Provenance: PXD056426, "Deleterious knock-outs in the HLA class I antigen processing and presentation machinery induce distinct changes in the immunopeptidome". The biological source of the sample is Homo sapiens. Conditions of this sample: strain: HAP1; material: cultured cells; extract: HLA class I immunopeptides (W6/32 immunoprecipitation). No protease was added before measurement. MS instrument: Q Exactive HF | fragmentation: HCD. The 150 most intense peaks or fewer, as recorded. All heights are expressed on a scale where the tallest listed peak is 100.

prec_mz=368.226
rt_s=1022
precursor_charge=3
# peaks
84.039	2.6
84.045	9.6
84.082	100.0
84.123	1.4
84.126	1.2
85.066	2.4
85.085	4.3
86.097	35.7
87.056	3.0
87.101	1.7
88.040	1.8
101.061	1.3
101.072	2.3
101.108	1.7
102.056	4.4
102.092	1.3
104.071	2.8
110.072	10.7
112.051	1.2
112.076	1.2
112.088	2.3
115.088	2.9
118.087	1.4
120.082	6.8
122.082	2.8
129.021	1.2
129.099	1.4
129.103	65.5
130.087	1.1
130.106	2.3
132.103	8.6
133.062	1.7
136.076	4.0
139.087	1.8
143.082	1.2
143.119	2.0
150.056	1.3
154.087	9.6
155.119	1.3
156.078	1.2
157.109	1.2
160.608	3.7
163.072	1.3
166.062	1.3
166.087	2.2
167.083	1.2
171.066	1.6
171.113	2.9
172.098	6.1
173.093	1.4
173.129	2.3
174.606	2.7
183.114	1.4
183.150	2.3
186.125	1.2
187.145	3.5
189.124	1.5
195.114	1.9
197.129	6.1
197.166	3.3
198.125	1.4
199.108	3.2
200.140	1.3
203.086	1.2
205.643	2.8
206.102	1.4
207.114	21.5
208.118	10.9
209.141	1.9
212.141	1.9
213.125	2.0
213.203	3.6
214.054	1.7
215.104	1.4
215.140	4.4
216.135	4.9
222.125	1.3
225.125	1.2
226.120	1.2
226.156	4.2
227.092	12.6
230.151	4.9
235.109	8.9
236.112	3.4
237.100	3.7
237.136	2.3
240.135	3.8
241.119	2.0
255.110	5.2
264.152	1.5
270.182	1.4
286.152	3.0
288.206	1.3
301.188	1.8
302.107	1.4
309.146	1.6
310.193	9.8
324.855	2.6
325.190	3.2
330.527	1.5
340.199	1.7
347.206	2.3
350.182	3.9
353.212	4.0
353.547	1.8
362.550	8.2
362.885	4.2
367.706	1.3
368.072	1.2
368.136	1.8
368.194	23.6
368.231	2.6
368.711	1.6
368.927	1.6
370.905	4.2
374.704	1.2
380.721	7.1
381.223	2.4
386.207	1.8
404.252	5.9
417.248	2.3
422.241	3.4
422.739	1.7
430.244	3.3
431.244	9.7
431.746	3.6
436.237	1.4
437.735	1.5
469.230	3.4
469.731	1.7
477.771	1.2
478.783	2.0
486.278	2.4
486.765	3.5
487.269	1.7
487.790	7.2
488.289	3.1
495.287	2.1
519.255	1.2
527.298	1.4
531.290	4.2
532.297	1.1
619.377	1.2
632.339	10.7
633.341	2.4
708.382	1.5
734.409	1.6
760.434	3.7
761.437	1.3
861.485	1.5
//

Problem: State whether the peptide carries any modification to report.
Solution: No reportable modification.

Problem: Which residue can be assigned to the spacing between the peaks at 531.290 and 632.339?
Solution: For a gap of 101.049, the match is threonine (T), with residue mass 101.048.

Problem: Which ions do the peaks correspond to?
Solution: 84.082 is K-NH3 immonium, 86.097 is L/I immonium, 632.339 is y5, 431.244 is y7^2, 84.045 is E-H2O immonium, 132.103 is y1, 362.550 is precursor-NH3^3, 487.790 is y8^2, 380.721 is y6^2, 102.056 is E immonium, 362.885 is precursor-NH3^3 isotope, 531.290 is y4, 760.434 is y6, 431.746 is y7^2 isotope, 422.241 is y7-H2O^2, 488.289 is y8^2 isotope, 87.056 is N immonium, 381.223 is y6^2 isotope, 633.341 is y5 isotope, 417.248 is y3, 112.088 is R-NH3 immonium, 478.783 is y8-H2O^2, 87.101 is L/I immonium isotope, 101.108 is a1, 422.739 is y7-H2O^2 isotope, 861.485 is y7, 288.206 is y2, 761.437 is y6 isotope, 477.771 is b8-NH3^2, 532.297 is y4 isotope

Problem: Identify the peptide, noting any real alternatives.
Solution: KLTKTNERL
Assignment confidence: firm, 99%

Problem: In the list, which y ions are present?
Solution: y1, y2, y3, y4, y5, y6, y7 and y8.

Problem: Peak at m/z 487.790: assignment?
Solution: mz=487.790; ion=y8^2; description=the last 8 residues (LTKTNERL), charge 2+

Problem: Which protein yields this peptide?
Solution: Ankyrin repeat domain-containing protein 26 (ANKRD26, Q9UPS8), residues 1572 to 1580.